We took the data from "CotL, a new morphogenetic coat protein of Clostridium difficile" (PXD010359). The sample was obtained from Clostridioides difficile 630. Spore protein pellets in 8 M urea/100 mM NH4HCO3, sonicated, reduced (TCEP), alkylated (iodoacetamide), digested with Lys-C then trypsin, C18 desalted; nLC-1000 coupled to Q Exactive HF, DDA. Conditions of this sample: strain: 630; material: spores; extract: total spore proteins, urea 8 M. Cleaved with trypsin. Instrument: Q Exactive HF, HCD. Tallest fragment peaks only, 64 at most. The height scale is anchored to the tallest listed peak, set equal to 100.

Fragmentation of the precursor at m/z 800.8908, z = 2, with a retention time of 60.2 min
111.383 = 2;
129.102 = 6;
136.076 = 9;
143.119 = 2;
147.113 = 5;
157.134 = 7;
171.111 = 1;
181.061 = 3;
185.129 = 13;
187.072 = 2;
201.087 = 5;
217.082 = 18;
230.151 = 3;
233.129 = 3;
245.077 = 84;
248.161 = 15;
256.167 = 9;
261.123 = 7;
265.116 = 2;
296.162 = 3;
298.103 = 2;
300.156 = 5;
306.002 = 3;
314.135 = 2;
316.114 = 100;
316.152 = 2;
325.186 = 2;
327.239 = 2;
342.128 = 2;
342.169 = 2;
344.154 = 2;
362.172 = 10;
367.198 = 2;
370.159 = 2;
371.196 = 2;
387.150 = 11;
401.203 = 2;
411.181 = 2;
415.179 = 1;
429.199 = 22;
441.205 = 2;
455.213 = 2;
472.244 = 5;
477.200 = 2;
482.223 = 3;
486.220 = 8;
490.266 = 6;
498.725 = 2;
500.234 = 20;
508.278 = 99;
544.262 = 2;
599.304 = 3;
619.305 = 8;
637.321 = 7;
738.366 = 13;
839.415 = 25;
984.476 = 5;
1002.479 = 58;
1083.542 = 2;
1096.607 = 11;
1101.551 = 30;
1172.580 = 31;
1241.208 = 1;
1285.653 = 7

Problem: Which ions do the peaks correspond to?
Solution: 316.114 = b3; 508.278 = y4; 245.077 = b2; 1002.479 = y8; 1172.580 = y10; 1101.551 = y9; 839.415 = y7; 429.199 = b4; 500.234 = b5; 217.082 = a2; 248.161 = y2; 738.366 = y6; 185.129 = int. AL; 362.172 = int. PYT; 256.167 = int. ALA; 136.076 = immonium Y; 619.305 = y5-H2O; 261.123 = int. PY; 637.321 = y5; 157.134 = int. AL-CO; 490.266 = y4-H2O; 129.102 = y1-H2O; 147.113 = y1; 201.087 = int. EA; 984.476 = y8-H2O; 472.244 = a5; 230.151 = y2-H2O; 599.304 = b6; 482.223 = b5-H2O; 233.129 = int. PY-CO; 298.103 = b3-H2O; 1083.542 = y9-H2O; 401.203 = a4; 143.119 = int. AV-CO; 265.116 = int. YT; 171.111 = int. AV

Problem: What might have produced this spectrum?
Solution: DEALAVYTTEPYTK [99%]

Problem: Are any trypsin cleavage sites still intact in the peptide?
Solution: Missed cleavages: none.